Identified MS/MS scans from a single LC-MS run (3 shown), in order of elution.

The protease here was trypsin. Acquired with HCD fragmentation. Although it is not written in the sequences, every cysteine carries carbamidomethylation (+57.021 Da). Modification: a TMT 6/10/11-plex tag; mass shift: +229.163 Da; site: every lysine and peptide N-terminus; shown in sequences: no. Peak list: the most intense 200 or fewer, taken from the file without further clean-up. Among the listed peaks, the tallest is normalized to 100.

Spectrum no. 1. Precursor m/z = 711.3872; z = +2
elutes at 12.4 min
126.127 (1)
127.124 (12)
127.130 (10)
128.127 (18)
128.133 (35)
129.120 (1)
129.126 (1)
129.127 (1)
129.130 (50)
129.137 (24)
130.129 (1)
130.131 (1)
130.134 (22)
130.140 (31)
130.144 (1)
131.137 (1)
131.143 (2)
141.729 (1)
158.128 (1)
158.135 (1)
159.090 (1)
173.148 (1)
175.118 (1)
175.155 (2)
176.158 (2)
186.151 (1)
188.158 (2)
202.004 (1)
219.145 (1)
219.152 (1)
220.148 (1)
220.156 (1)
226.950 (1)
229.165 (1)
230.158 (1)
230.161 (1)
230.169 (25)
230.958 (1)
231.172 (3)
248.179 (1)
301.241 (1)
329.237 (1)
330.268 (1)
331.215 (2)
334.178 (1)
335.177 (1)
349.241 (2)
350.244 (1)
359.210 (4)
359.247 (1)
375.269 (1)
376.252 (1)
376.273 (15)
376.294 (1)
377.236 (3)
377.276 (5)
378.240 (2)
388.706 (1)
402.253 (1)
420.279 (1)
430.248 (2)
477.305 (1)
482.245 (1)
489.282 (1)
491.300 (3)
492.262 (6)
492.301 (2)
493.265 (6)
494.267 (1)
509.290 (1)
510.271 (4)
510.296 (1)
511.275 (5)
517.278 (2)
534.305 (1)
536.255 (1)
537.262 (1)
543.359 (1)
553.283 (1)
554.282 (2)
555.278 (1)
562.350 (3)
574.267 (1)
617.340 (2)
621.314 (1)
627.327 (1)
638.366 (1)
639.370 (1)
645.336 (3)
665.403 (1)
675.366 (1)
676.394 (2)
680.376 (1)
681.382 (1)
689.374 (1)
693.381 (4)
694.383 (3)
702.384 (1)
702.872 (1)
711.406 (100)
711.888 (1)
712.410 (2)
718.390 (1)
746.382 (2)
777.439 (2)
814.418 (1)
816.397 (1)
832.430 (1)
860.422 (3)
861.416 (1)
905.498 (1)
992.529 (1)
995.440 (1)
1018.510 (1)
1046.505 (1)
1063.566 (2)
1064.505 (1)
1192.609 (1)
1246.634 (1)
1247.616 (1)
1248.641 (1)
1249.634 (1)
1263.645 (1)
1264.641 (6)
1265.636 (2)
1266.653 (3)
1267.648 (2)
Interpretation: EASQTNWK
Match probability: 99%
Precursor mass error: -8.3 ppm | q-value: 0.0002
Interpreted peaks: 126.127 [reporter ion]; 127.124 [reporter ion]; 127.130 [reporter ion]; 128.127 [reporter ion]; 128.133 [reporter ion]; 129.126 [reporter ion]; 129.127 [reporter ion]; 129.130 [reporter ion]; 129.137 [reporter ion]; 130.129 [reporter ion]; 130.131 [reporter ion]; 130.134 [reporter ion]; 130.140 [reporter ion]; 130.144 [reporter ion]; 131.137 [reporter ion]; 131.143 [reporter ion]; 159.090 [W immonium]; 230.169 [tag ion]; 231.172 [tag ion iso1]; 331.215 [a_1]; 359.210 [b_1]; 359.247 [y_1-NH3]; 376.273 [y_1]; 377.276 [y_1 iso1]; 402.253 [a_2]; 430.248 [b_2]; 489.282 [a_3]; 517.278 [b_3]; 562.350 [y_2]; 617.340 [a_4]; 627.327 [b_4-H2O]; 645.336 [b_4]; 676.394 [y_3]; 702.384 [precursor-H2O 2+]; 702.872 [precursor-NH3 2+]; 718.390 [a_5]; 746.382 [b_5]; 777.439 [y_4]; 832.430 [a_6]; 860.422 [b_6]; 905.498 [y_5]; 992.529 [y_6]; 1018.510 [a_7]; 1046.505 [b_7]; 1063.566 [y_7]

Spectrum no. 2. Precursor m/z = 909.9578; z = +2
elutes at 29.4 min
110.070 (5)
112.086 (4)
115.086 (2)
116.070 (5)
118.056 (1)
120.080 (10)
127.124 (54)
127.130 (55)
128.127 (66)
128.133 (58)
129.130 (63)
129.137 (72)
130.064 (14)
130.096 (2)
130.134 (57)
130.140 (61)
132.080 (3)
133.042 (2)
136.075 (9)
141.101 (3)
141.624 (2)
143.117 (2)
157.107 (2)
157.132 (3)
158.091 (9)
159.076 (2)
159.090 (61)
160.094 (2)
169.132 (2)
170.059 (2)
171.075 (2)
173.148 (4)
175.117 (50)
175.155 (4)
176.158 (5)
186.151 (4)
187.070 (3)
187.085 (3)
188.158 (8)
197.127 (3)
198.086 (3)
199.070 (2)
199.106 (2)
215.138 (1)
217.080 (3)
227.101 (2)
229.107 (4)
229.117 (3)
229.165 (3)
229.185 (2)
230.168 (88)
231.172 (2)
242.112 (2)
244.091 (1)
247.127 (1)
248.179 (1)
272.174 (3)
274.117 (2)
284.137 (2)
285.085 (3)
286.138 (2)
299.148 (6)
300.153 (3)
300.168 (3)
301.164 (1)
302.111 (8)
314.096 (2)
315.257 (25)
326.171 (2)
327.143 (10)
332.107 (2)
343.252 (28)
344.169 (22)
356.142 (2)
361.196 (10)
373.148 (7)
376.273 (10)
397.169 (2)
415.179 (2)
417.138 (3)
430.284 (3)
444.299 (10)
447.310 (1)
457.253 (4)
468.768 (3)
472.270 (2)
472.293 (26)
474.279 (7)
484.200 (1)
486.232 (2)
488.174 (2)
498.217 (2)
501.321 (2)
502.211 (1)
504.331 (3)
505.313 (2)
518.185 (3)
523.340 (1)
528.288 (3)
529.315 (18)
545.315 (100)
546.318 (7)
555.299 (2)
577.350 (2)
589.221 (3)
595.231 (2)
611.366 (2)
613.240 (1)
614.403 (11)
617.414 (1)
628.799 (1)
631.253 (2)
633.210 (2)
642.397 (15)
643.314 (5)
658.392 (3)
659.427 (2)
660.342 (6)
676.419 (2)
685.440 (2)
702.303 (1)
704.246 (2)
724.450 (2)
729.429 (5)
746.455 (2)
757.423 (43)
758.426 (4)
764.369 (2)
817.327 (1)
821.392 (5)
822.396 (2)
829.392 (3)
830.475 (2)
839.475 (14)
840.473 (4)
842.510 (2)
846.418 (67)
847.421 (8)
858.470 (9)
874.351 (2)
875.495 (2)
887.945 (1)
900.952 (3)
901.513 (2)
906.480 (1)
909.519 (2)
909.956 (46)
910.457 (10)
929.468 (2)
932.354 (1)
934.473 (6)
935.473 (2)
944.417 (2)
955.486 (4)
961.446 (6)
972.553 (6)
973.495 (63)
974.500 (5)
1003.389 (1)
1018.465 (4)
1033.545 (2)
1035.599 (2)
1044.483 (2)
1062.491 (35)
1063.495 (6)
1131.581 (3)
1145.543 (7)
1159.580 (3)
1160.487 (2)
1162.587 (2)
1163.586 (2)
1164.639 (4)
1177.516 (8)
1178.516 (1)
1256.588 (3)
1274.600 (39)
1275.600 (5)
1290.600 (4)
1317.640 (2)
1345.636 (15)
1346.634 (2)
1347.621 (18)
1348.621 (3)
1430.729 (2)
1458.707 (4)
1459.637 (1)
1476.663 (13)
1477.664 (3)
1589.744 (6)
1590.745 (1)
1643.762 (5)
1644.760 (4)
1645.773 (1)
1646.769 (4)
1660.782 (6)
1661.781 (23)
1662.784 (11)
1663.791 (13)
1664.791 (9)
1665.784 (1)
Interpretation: LEGLDTDWDALWR
Match probability: 99%
Precursor mass error: -7.7 ppm | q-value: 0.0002
Interpreted peaks: 112.086 [R-NH3 immonium]; 127.124 [reporter ion]; 127.130 [reporter ion]; 128.127 [reporter ion]; 128.133 [reporter ion]; 129.130 [reporter ion]; 129.137 [reporter ion]; 130.134 [reporter ion]; 130.140 [reporter ion]; 157.107 [y_1-H2O]; 158.091 [y_1-NH3]; 159.076 [internal EG-CO]; 159.090 [W immonium]; 160.094 [W immonium iso1]; 175.117 [y_1]; 187.070 [internal EG]; 199.070 [internal DT-H2O]; 217.080 [internal DT]; 229.117 [internal LD]; 230.168 [tag ion]; 231.172 [tag ion iso1]; 272.174 [internal LW-CO]; 274.117 [internal DW-CO]; 286.138 [internal GLD]; 300.153 [internal EGL]; 300.168 [internal LW]; 302.111 [internal DW]; 314.096 [internal DTD-H2O]; 315.257 [a_1]; 332.107 [internal DTD]; 343.252 [b_1]; 344.169 [y_2-NH3]; 361.196 [y_2]; 373.148 [internal WDA]; 415.179 [internal EGLD]; 417.138 [internal DWD]; 444.299 [a_2]; 457.253 [y_3-NH3]; 472.293 [b_2]; 474.279 [y_3]; 486.232 [internal WDAL]; 488.174 [internal DWDA]; 501.321 [a_3]; 518.185 [internal DTDW]; 528.288 [y_4-NH3]; 529.315 [b_3]; 545.315 [y_4]; 546.318 [y_4 iso1]; 614.403 [a_4]; 642.397 [b_4]; 643.314 [y_5-NH3]; 660.342 [y_5]; 729.429 [a_5]; 757.423 [b_5]; 758.426 [b_5 iso1]; 829.392 [y_6-NH3]; 830.475 [a_6]; 846.418 [y_6]; 847.421 [y_6 iso1]; 858.470 [b_6]; 900.952 [precursor-H2O 2+]; 909.956 [precursor 2+]; 910.457 [precursor 2+ iso1]; 944.417 [y_7-NH3]; 955.486 [b_7-H2O]; 961.446 [y_7]; 973.495 [b_7]; 974.500 [b_7 iso1]; 1044.483 [y_8-H2O]; 1062.491 [y_8]; 1063.495 [y_8 iso1]; 1131.581 [a_8]; 1159.580 [b_8]; 1160.487 [y_9-NH3]; 1177.516 [y_9]; 1178.516 [y_9 iso1]; 1256.588 [b_9-H2O]; 1274.600 [b_9]; 1275.600 [b_9 iso1]; 1290.600 [y_10]; 1317.640 [a_10]; 1345.636 [b_10]; 1346.634 [b_10 iso1]; 1347.621 [y_11]; 1348.621 [y_11 iso1]; 1430.729 [a_11]; 1458.707 [b_11]; 1459.637 [y_12-NH3]; 1476.663 [y_12]; 1477.664 [y_12 iso1]
Probable second peptide in the scan: LGPGGLDPVEVYESLPEELQK (3+), giving 376.273 [y_1]; 504.331 [y_2]; 611.366 [b_5]; 617.414 [y_3]; 724.450 [b_6]; 746.455 [y_4]; 839.475 [b_7]; 875.495 [y_5]; 972.553 [y_6]; 1035.599 [b_9]; 1164.639 [b_10]

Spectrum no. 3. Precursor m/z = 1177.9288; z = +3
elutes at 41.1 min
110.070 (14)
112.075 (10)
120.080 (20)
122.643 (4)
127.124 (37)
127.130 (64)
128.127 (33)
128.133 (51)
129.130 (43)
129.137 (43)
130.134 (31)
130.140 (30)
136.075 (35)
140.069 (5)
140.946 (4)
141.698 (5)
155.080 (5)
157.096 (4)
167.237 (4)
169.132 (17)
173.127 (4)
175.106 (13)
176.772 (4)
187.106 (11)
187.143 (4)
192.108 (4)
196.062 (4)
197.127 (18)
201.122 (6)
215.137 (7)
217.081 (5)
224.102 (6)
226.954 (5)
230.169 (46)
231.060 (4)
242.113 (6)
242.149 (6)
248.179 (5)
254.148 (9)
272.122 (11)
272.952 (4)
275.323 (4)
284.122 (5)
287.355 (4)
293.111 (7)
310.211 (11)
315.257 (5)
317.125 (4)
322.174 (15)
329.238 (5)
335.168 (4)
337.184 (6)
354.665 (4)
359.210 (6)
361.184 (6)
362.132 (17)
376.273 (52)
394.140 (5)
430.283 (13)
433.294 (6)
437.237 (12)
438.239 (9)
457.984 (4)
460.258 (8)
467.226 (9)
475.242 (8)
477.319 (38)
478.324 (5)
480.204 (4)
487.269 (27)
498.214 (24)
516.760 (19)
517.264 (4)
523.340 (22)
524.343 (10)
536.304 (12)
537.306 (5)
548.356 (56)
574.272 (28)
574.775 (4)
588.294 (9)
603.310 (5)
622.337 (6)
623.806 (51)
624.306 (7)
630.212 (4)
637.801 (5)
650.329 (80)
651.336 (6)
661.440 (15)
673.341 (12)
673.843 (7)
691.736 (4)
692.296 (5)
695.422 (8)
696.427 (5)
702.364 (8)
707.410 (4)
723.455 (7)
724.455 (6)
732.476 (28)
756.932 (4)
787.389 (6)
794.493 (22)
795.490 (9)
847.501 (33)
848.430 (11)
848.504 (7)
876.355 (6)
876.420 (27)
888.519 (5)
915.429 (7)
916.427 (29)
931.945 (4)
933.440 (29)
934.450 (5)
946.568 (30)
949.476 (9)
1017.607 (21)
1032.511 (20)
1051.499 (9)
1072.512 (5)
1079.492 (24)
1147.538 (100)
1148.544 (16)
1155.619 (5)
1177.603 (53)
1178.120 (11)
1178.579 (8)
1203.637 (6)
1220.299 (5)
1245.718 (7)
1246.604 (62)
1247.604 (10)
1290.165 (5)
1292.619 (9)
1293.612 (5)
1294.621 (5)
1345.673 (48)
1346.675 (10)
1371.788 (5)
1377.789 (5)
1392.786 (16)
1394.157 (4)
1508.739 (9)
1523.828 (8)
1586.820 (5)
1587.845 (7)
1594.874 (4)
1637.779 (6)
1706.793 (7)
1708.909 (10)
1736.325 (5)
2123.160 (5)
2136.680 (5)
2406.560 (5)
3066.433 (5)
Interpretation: QEYPEGVDVVYESVGGAMFDLAVDALATK
Match probability: 99%
Precursor mass error: -7.1 ppm | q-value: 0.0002
Interpreted peaks: 120.080 [F immonium]; 127.124 [reporter ion]; 127.130 [reporter ion]; 128.127 [reporter ion]; 128.133 [reporter ion]; 129.130 [reporter ion]; 129.137 [reporter ion]; 130.134 [reporter ion]; 130.140 [reporter ion]; 136.075 [Y immonium]; 157.096 [internal GV]; 187.106 [internal SV]; 217.081 [internal ES]; 230.169 [tag ion]; 272.122 [internal GVD]; 284.122 [internal PEG]; 293.111 [internal EY]; 317.125 [internal GGAM]; 376.273 [y_1]; 394.140 [internal MFD]; 477.319 [y_2]; 478.324 [y_2 iso1]; 487.269 [b_2]; 498.214 [internal PEGVD]; 548.356 [y_3]; 622.337 [a_3]; 650.329 [b_3]; 651.336 [b_3 iso1]; 661.440 [y_4]; 732.476 [y_5]; 847.501 [y_6]; 848.430 [a_5]; 848.504 [y_6 iso1]; 876.420 [b_5]; 915.429 [b_6-H2O]; 933.440 [b_6]; 934.450 [b_6 iso1]; 946.568 [y_7]; 1017.607 [y_8]; 1032.511 [b_7]; 1147.538 [b_8]; 1148.544 [b_8 iso1]; 1245.718 [y_10]; 1246.604 [b_9]; 1247.604 [b_9 iso1]; 1345.673 [b_10]; 1346.675 [b_10 iso1]; 1392.786 [y_11]; 1508.739 [b_11]; 1523.828 [y_12]; 1594.874 [y_13]; 1637.779 [b_12]; 1706.793 [b_13-H2O]; 1708.909 [y_15]